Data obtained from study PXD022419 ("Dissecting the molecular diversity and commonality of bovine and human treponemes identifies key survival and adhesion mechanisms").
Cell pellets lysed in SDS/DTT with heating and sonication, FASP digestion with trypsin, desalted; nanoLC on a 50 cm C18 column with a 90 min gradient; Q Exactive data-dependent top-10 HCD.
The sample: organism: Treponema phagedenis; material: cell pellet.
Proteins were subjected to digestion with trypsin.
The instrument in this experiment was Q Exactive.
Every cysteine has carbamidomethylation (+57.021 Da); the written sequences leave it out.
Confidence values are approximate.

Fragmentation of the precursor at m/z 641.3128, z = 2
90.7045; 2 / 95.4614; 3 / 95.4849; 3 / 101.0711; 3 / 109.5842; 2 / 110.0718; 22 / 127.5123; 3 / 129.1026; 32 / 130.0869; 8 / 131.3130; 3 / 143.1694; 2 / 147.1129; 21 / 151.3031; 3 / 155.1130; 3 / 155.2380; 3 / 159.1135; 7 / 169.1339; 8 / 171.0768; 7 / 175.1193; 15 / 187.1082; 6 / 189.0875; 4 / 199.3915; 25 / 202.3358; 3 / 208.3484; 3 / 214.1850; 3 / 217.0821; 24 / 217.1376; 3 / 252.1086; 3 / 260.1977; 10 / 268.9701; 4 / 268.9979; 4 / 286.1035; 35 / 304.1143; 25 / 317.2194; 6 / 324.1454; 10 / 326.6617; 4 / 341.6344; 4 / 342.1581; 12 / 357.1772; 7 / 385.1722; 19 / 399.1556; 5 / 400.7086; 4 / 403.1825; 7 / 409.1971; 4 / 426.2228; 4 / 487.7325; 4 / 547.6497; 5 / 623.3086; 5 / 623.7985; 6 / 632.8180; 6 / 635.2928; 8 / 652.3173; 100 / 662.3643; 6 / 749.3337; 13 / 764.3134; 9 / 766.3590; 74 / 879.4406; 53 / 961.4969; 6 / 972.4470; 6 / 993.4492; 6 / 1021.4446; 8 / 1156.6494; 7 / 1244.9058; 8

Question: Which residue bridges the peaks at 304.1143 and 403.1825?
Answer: Delta = 99.0682; match: valine (V) (residue mass 99.0684).

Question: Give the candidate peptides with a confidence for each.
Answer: TDSVINPENHR
Confidence: 99%

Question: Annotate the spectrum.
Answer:
- 652.3173: y(5)
- 766.3590: y(6)
- 879.4406: y(7)
- 286.1035: b(3)-H2O
- 304.1143: b(3)
- 217.0821: b(2)
- 110.0718: imm. H
- 385.1722: b(4)-H2O
- 175.1193: y(1)
- 749.3337: y(6)-NH3
- 635.2928: y(5)-NH3
- 403.1825: b(4)
- 159.1135: int SV-CO
- 187.1082: int SV
- 426.2228: y(3)
- 409.1971: y(3)-NH3
- 326.6617: y(5)++
- 189.0875: a(2)
- 252.1086: int NH

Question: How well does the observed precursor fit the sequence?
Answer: With a calculated m/z of 641.3127, the error comes to +0.1 ppm.

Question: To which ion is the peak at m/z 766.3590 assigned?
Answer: Assignment for m/z 766.3590: y(6), i.e. the last 6 residues (NPENHR), charge 1+.